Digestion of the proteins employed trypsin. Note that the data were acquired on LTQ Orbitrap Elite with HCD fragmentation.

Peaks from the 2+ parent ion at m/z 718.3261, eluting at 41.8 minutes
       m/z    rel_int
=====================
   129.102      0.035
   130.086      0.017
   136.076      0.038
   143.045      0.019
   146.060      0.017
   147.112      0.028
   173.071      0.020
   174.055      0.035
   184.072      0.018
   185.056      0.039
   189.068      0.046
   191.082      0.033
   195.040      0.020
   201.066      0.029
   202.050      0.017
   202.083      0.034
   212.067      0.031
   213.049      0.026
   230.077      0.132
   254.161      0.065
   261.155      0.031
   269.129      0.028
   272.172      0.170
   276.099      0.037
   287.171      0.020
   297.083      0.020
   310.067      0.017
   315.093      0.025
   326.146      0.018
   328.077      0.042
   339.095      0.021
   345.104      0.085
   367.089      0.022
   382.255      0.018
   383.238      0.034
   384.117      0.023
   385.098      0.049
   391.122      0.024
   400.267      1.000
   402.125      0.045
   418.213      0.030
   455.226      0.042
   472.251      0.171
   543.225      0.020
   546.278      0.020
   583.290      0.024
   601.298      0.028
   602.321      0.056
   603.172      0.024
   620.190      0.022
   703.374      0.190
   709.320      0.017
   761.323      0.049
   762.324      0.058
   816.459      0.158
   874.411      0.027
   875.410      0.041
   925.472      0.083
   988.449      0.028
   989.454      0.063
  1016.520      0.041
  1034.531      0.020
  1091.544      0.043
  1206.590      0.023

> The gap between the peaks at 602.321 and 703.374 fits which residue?
It works out to 101.053, which fits threonine (T) (residue mass 101.048).

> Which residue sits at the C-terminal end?
K = lysine.

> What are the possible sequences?
DNDGW(+31.99)LTSDPRK - very likely, 90%

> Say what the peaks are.
y1-H2O (129.102) | y1-NH3 (130.086) | y1 (147.112) | a2 (202.083) | b2-H2O (212.067) | b2-NH3 (213.049) | b2 (230.077) | internal PR (254.161) | internal GW(+31.99) (276.099) | b3-NH3 (328.077) | b3 (345.104) | y3-H2O (382.255) | y3-NH3 (383.238) | b4-H2O (384.117) | b4-NH3 (385.098) | internal DGW(+31.99) (391.122) | y3 (400.267) | b4 (402.125) | y9(2+) (546.278) | y5 (602.321) | b5-NH3 (603.172) | b5 (620.190) | y6 (703.374) | p-H2O(2+) (709.320) | y7 (816.459) | y8-H2O (1016.520) | y8 (1034.531) | y9 (1091.544) | y10 (1206.590)

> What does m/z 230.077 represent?
It is b2 at m/z 230.077: the first 2 residues (DN), charge 1+.

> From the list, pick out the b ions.
b2, b3, b4 and b5.

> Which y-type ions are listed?
y1, y3, y5, y6, y7, y8, y9 and y10.

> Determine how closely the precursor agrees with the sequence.
Theoretical m/z = 718.3260, thus error = +0.1 ppm.